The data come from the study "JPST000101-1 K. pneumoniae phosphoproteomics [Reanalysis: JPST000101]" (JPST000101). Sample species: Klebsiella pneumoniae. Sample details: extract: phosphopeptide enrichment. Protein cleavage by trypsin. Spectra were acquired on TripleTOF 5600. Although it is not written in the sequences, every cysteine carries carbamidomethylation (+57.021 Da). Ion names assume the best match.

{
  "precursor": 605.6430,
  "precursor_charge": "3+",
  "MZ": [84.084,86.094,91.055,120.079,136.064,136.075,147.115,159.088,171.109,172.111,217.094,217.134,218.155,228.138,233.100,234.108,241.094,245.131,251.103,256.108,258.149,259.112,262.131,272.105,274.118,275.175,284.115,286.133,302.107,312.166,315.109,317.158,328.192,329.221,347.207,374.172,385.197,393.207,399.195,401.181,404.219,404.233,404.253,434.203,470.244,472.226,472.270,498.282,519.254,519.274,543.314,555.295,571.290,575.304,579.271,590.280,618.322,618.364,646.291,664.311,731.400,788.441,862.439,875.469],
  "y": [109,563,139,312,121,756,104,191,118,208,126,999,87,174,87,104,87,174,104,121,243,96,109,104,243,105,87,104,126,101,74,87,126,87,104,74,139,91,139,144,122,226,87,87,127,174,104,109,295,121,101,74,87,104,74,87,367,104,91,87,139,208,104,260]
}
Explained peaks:
147.115 y1 +K
218.155 y2 +A
404.233 y3 +W
519.254 y4 +D
618.322 y5 +V
731.400 y6 +I
788.441 y7 +G
875.469 y8 +S
555.295 y10^2 +AY
245.131 b2 +MI
472.270 b5 +IGG
590.280 y11-NH3^2
217.134 a2
228.138 int(IGG)
251.103 int(YS)
258.149 int(SGI)
328.192 int(IVD)
472.226 int(VDWA)
86.094 imm L/I
120.079 imm F
136.075 imm Y
Ranking:
  MIIGGFSAYSGIVDWAK, probability 99%
Elemental formula: C85H127N19O23S
Mass error: -0.1 ppm
Cleavages seen: 11 of 16
Species: Klebsiella pneumoniae